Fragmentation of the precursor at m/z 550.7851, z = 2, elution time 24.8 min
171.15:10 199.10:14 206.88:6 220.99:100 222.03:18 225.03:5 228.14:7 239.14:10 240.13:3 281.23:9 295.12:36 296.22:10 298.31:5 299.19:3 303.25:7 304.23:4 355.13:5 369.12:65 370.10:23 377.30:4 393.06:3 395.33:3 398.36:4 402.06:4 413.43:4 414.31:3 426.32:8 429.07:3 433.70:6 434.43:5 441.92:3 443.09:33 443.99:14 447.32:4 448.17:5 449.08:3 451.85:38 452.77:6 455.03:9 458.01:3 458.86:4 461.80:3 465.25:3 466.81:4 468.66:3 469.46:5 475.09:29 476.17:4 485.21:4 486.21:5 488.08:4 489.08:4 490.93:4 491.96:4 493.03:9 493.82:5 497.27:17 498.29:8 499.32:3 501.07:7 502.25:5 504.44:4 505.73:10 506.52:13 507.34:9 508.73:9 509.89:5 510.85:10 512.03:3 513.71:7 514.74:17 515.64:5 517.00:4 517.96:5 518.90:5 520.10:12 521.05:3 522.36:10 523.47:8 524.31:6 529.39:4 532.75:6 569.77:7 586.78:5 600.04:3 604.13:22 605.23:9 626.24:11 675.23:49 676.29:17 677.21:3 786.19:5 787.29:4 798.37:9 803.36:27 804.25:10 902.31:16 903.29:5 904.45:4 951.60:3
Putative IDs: {"VVVQAEGDQR": "almost certain, 99%"}
Mods: none
Molecular formula: C45H77N15O17
Explained intensity: 30%
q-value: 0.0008
Measured neutral mass: 1099.556 Da
Stretches of unproven order: G7-D8, Q9-R10
Fragment assignments: y4 at 475.09; y5 at 604.13; y6 at 675.23; y7 at 803.36; y8 at 902.31; y8²⁺ at 451.85; b2 at 199.10; b4 at 426.32; b5 at 497.27; b6 at 626.24; b8 at 798.37; a2 at 171.15; y4 M+1 at 476.17; b5 M+1 at 498.29; y5 M+1 at 605.23; y6 M+1 at 676.29; y7 M+1 at 804.25; y8 M+1 at 903.29

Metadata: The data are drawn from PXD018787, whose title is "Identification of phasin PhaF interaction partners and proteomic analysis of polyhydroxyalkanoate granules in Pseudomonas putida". Source species: Pseudomonas putida KT2440. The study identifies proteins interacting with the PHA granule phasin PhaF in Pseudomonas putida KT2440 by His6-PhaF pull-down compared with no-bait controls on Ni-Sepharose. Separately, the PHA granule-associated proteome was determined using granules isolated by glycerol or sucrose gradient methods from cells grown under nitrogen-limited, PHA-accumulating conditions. Conditions of this sample: strain: KT2440; material: PHA granules; medium: M63 nitrogen-limited minimal medium with 15 mM sodium octanoate; time: 24 hours; extract: glycerol gradient granule isolation. The protease here was trypsin. Instrument = LTQ Orbitrap Velos; fragmentation = CID. Fragments were measured at unit resolution, so match them within 0.5 m/z.